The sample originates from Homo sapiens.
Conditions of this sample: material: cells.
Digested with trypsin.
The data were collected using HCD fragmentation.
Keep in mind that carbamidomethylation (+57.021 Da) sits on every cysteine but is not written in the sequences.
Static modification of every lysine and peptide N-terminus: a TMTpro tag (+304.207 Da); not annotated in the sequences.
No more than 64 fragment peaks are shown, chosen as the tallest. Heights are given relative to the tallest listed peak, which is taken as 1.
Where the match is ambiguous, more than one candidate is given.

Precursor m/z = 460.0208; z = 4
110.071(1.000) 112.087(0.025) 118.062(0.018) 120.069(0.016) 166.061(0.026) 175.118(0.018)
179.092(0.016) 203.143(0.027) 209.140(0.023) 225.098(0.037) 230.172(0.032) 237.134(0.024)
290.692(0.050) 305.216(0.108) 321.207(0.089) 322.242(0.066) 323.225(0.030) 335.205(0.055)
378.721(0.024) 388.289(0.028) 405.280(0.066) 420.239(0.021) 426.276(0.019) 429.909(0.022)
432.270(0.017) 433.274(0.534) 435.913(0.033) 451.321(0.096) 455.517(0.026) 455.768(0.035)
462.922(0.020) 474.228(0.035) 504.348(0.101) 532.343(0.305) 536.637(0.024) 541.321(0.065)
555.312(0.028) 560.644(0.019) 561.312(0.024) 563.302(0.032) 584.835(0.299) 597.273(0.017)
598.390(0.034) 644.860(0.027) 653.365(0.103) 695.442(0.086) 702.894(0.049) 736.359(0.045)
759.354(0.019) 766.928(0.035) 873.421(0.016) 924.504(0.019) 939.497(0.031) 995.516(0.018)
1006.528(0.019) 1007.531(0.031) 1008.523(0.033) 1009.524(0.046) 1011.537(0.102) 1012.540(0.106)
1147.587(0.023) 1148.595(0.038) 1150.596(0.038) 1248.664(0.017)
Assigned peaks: 451.321 y(1) | 598.390 y(2) | 695.442 y(3) | 426.276 y(4)++ | 541.321 y(6)++ | 584.835 y(7)++ | 653.365 y(8)++ | 435.913 y(8)+++ | 702.894 y(9)++ | 433.274 b(1) | 532.343 b(2) | 335.205 b(3)++ | 378.721 b(4)++ | 462.922 b(9)+++ | 420.239 b(5)-H2O++ | 563.302 b(7)-NH3++ | 405.280 a(1) | 504.348 a(2) | 455.517 precursor-H2O++++ | 455.768 precursor-NH3++++ | 209.140 internal VH-CO | 225.098 internal HS | 237.134 internal VH | 474.228 internal STER | 110.071 immonium H | 112.087 immonium R-NH3 | 305.216 whole tag
Putative peptide: QVHSTERPFK
Assignment confidence: near certain, 99%
Mods: only the fixed ones
Theoretical neutral mass: 1836.0503 Da
Precursor mass error: +2.1 ppm
Explained intensity: 73%
Cleavages seen: 8 of 9
Protein: Myc-associated zinc finger protein (MAZ, P56270)
Residues: 358-367
Organism: Homo sapiens
Residues the ladder does not order: T5-E6